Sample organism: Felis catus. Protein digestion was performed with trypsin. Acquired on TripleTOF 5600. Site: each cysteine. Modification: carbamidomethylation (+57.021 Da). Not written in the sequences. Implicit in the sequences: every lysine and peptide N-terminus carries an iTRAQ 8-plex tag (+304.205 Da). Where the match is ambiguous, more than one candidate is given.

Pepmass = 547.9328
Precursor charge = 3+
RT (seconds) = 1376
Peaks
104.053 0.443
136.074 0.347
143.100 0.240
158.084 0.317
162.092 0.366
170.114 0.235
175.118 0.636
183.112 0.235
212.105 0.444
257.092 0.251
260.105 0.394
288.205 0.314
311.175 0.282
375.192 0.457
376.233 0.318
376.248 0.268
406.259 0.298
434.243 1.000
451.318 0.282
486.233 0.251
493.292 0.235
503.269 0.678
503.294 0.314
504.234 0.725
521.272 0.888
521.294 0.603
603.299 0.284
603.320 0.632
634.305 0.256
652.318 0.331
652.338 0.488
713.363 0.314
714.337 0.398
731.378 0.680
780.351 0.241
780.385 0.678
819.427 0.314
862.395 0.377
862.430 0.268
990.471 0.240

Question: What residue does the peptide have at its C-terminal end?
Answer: Arginine, written R.

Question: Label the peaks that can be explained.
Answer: 175.118 (y1 +R), 375.192 (y3 +AE), 504.234 (y4 +E), 603.320 (y5 +V), 731.378 (y6 +Q), 862.395 (y7 +M), 990.471 (y8 +Q), 521.294 (b2 +ES), 652.318 (b3 +M), 780.385 (b4 +Q), 486.233 (y4-H2O), 713.363 (y6-H2O), 714.337 (y6-NH3), 503.269 (b2-H2O), 634.305 (b3-H2O), 406.259 (a1), 493.292 (a2), 260.105 (internal MQ), 104.053 (imm M)

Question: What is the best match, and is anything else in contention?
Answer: ESMQMQVEAER (prob. 99%)

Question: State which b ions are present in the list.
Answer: b2, b3 and b4.

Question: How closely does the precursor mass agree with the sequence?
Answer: Error in ppm: -2.4 (calculated m/z 547.9341).